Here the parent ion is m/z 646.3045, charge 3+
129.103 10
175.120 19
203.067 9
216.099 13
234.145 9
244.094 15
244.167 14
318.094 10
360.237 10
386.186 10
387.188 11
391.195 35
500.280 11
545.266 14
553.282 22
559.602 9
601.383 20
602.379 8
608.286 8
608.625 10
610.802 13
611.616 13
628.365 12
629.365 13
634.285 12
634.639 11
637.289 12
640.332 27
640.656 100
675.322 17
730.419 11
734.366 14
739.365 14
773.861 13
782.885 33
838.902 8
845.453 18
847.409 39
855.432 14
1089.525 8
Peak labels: 216.099: a2, 244.094: b2, 391.195: y3, 608.286: y16^3+, 608.625: y16^3+ isotope, 610.802: y11^2+, 634.285: y6, 675.322: y12^2+, 739.365: y13^2+, 773.861: b14^2+, 782.885: y14^2+, 838.902: y15-NH3^2+, 847.409: y15^2+
Top candidate: NEESKETTRDIGADERS (prob. 90%)
Modified residues: none
Monoisotopic mass: 1935.8770 Da
Precursor error: +7.6 ppm
Bond coverage: 8 of 16
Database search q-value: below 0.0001
From protein: PilZ domain-containing protein (DVU_2227, Q729X0)
Protein positions: 131-147
Protein's organism: Nitratidesulfovibrio vulgaris
Order not shown by the fragments: T7-I11, G12-D14, E15-S17
Probable co-eluting peptide: SDDQDEGAIGKR [z=2] - 175.120: y1, 203.067: b2, 318.094: b3, 360.237: y3, 601.383: y6, 845.453: y8

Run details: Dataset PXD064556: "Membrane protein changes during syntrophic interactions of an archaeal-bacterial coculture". Organisms in this study: Nitratidesulfovibrio vulgaris str. Hildenborough and Methanococcus maripaludis S2. The sample: material: whole cells; medium: CCMA medium, anaerobic, 37 °C; time: stationary phase. Protein cleavage by trypsin. Instrument: Orbitrap Exploris 480 (fragmentation by HCD).